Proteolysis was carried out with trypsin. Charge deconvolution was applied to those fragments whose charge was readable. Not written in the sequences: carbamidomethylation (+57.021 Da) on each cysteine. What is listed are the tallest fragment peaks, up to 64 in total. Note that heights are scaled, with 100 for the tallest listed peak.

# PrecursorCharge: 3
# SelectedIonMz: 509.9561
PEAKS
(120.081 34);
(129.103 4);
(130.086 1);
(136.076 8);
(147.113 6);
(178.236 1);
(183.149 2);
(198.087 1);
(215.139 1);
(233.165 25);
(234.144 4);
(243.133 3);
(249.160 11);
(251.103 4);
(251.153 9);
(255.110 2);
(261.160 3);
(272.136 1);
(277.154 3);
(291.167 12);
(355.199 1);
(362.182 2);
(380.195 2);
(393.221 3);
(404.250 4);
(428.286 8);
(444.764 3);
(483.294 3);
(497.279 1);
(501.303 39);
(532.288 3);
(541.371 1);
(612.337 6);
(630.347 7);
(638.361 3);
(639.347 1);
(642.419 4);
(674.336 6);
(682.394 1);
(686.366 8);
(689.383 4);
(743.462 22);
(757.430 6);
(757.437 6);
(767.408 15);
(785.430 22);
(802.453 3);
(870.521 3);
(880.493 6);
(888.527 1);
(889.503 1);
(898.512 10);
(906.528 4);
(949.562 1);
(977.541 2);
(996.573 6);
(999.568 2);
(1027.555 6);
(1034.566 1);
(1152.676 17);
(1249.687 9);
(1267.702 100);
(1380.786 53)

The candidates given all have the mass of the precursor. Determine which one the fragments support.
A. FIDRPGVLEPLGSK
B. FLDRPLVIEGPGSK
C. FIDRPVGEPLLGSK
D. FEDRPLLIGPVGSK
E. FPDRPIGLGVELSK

Which one? A, FIDRPGVLEPLGSK. Matched b and y ions stand at 18 for A, 9 for B, 12 for C, 4 for D and 4 for E.

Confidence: near certain
Marked peaks: 120.081 is immonium F | 129.103 is y1-H2O | 130.086 is y1-NH3 | 147.113 is y1 | 215.139 is int(LE-CO) | 233.165 is a2 | 234.144 is y2 | 243.133 is int(LE) | 251.153 is y5(2+) | 261.160 is b2 | 272.136 is int(DR) | 291.167 is y3 | 355.199 is int(PLGS) | 393.221 is b7(2+) | 404.250 is y4 | 483.294 is y5-H2O | 501.303 is y5 | 532.288 is b4 | 612.337 is y6-H2O | 630.347 is y6 | 639.347 is b12-NH3(2+) | 686.366 is b6 | 757.437 is a7 | 785.430 is b7 | 870.521 is a8 | 898.512 is b8 | 996.573 is y10 | 999.568 is a9 | 1027.555 is b9 | 1152.676 is y11 | 1249.687 is y12-H2O | 1267.702 is y12 | 1380.786 is y13